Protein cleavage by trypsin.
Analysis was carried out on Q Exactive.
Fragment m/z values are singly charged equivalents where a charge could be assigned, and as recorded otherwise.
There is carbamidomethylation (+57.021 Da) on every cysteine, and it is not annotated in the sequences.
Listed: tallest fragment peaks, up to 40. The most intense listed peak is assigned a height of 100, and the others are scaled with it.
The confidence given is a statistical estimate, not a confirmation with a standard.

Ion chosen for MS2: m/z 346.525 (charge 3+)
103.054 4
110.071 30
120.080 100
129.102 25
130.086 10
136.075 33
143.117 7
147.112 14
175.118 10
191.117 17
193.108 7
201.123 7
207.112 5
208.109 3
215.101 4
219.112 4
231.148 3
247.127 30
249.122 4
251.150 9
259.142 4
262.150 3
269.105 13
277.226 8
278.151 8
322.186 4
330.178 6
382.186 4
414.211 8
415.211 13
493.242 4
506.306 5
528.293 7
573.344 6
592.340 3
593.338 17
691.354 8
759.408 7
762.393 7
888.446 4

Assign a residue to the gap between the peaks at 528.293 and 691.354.
Here the gap is 163.061, a match for tyrosine (Y) with its residue mass of 163.063.

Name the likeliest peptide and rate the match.
KFAYLHMK, probability 0.99

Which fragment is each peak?
147.112  y1
278.151  y2
415.211  y3
208.109  y3++
528.293  y4
691.354  y5
762.393  y6
129.102  y1-H2O
130.086  y1-NH3
259.142  b2-NH3
330.178  b3-NH3
493.242  b4-NH3
247.127  b4-NH3++
191.117  int FA-CO
219.112  int FA
251.150  int LH
269.105  int HM
382.186  int LHM
414.211  int YLH
110.071  immonium H
120.080  immonium F
136.075  immonium Y

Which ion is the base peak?
The peak at m/z 120.080 is immonium F: the immonium ion of phenylalanine.

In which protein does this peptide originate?
Ribosomal 60S subunit protein L31A (DASC09_009320, A0AAV5QG42, Saccharomycopsis crataegensis), residues 42 to 49.